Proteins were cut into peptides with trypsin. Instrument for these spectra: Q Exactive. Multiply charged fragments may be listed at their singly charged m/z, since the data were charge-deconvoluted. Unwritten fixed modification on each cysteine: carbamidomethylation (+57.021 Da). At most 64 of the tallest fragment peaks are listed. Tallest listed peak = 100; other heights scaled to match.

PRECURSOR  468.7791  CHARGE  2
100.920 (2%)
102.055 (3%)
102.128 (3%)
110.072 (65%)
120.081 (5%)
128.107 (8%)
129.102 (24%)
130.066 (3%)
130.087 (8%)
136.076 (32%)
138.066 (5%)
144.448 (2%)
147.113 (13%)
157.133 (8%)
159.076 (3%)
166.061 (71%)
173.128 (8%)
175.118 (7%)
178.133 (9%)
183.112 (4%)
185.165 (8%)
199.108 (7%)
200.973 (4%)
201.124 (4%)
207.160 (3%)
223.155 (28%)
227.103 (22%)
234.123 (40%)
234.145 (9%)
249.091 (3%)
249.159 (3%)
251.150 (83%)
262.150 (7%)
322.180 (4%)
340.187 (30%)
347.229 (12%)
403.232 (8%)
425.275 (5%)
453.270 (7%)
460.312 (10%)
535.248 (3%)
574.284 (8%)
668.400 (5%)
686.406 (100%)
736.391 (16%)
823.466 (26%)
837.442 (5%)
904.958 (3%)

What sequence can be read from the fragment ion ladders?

At charge 2+, a precursor m/z of 468.7791 gives a neutral mass of 935.544 Da.

y series (read from the C-terminus; start 19.018, water plus a proton):
y1 147.113: +128.095 = K
y2 234.145: +87.032 = S
y3 347.229: +113.084 = L/I
y4 460.312: +113.083 = L/I
y6 686.406: +226.094 = a gap that could be E + P
y7 823.466: +137.060 = H
Between the last y ion and the whole peptide (MH+): 113.08 = L/I

These singly charged ions give only part of the sequence: LH[226.094]LLSK. Mass does not tell L from I, so L stands for either.

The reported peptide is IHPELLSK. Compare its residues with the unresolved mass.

226.094: PE, 226.095 by calculation
The peptide's calculated mass is 935.544 Da.

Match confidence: high
Fragment assignments: 102.055: immonium E, 110.072: immonium H, 129.102: y1-H2O, 130.087: y1-NH3, 147.113: y1, 173.128: LS-CO internal, 183.112: LS-H2O internal, 199.108: PE-CO internal, 201.124: LS internal, 223.155: a2, 227.103: PE internal, 234.145: y2, 251.150: b2, 340.187: PEL internal, 347.229: y3, 403.232: y7-H2O++, 453.270: PELL internal, 460.312: y4, 668.400: y6-H2O, 686.406: y6, 823.466: y7